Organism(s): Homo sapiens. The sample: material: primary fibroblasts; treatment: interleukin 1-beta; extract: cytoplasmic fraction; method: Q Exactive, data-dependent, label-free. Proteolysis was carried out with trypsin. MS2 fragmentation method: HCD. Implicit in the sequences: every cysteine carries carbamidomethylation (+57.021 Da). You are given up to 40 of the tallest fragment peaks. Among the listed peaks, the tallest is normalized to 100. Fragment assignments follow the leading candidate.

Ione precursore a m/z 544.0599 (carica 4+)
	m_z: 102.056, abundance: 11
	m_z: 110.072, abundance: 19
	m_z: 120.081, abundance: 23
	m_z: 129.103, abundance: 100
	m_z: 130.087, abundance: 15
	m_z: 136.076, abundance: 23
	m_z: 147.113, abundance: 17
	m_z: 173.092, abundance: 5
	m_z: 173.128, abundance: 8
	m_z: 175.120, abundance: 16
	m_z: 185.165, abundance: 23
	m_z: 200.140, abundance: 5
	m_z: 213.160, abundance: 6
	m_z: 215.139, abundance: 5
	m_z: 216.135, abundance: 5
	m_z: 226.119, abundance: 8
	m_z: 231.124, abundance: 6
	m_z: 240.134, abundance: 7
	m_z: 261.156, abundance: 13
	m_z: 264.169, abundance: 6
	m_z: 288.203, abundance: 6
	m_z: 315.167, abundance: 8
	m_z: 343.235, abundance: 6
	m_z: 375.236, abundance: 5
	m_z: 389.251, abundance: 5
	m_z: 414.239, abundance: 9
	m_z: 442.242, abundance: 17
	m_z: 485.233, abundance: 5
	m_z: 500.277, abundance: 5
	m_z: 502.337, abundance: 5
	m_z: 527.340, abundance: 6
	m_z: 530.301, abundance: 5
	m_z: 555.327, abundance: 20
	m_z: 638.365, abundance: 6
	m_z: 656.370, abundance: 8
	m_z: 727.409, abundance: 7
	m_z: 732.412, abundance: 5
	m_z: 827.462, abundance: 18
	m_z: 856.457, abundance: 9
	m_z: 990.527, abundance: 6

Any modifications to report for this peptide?
No reportable modification.

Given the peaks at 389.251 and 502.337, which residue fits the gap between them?
The separation is 113.086, consistent with leucine or isoleucine (L/I) at residue mass 113.084.

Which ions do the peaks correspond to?
147.113 → y1 +K
261.156 → y2 +N
389.251 → y3 +K
502.337 → y4 +I
732.412 → y6 +TE
442.242 → b4
555.327 → b5 +L
656.370 → b6 +T
727.409 → b7 +A
856.457 → b8 +E
638.365 → b17+++
129.103 → y1-H2O
130.087 → y1-NH3
102.056 → E immonium

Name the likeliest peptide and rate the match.
  VRDALTAEKSKIETEIKNK	confident, 99%